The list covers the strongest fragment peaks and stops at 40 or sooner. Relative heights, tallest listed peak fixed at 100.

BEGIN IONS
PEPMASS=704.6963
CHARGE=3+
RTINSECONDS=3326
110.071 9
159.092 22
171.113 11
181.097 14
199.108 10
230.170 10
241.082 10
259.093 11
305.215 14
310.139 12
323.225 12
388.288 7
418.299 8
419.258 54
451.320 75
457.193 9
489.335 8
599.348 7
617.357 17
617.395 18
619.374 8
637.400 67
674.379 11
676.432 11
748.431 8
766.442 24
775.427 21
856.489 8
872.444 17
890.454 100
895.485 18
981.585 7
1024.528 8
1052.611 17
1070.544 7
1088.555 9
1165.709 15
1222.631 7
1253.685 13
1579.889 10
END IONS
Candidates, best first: {"[+304.2071]-NPTGTDPTEEEWK[+304.2071]": "99%"}
PTMs: a TMTpro tag on the N-terminus and a TMTpro tag on K13 | Formula: C80[13C]14H144N18[15N]4O32 | Share of listed intensity explained: 76% | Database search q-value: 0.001 | Species: Rattus norvegicus | Measured neutral mass: 2111.067 Da | Specificity: one end was not made by the enzyme | Order not shown by the fragments: P2-T3, P7-T8
Assigned peaks: Imm-W = 159.092, internal PT-CO = 171.113, internal PT-H2O = 181.097, internal PT = 199.108, internal EE-H2O = 241.082, internal EE = 259.093, cleaved tag = 305.215, b1 = 419.258, y1 = 451.320, internal PTEE = 457.193, b3-H2O = 599.348, b3 = 617.357, y2 = 637.400, b4 = 674.379, y3-H2O = 748.431, y3 = 766.442, b5 = 775.427, b6-H2O = 872.444, b6 = 890.454, y4 = 895.485, y5 = 1024.528, b8-H2O = 1070.544, b8 = 1088.555, y7 = 1222.631

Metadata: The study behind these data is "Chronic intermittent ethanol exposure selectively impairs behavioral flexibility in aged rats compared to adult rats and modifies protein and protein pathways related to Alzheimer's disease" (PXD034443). The sample analysed here came from Rattus norvegicus. Sample conditions: material: hippocampus; time: young adult (8 weeks old at start); tmt mix: ethanol gavage and water gavage rats; fraction: 13. Protein cleavage by trypsin. Source instrument: Q Exactive HF.